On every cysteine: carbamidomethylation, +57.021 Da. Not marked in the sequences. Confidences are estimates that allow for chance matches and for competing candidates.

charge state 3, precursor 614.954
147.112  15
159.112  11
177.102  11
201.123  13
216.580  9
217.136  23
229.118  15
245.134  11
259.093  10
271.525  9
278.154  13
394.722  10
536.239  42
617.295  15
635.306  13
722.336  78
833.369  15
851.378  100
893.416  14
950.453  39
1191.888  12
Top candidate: MLSDLGFEVESVEEMK
ID confidence: confident
Mods: none; Monoisotopic mass: 1841.8427 Da; Backbone bonds with an ion: 9 of 15; Protein: Biotin synthase (bioB, P53557); Protein positions: 313-328; Protein's organism: Bacillus subtilis; Order not shown by the fragments: M1-L2, S3-G6, F7-E8
Assigned peaks:
147.112  15 y1
159.112  11 ?
177.102  11 ?
201.123  13 int. LS
216.580  9 ?
217.136  23 a2
229.118  15 int. DL
245.134  11 b2
259.093  10 int. EE
271.525  9 ?
278.154  13 y2
394.722  10 ?
536.239  42 y4
617.295  15 b6
635.306  13 y5
722.336  78 y6
833.369  15 y7-H2O
851.378  100 y7
893.416  14 b8
950.453  39 y8
1191.888  12 ?

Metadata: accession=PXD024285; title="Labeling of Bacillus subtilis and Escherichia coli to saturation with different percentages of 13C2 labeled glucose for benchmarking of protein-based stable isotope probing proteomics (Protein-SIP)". Species listed for the study: Escherichia coli and Bacillus subtilis subsp. subtilis 6051-HGW. Conditions of this sample: strain: ATCC 6051; material: cells; medium: Bacillus minimal medium with glucose; treatment: glucose-2-13C labeling; dose: 0% 13C2 glucose (natural abundance). enzyme=trypsin. The measurements used Q Exactive Plus as the mass spectrometer and HCD for fragmentation.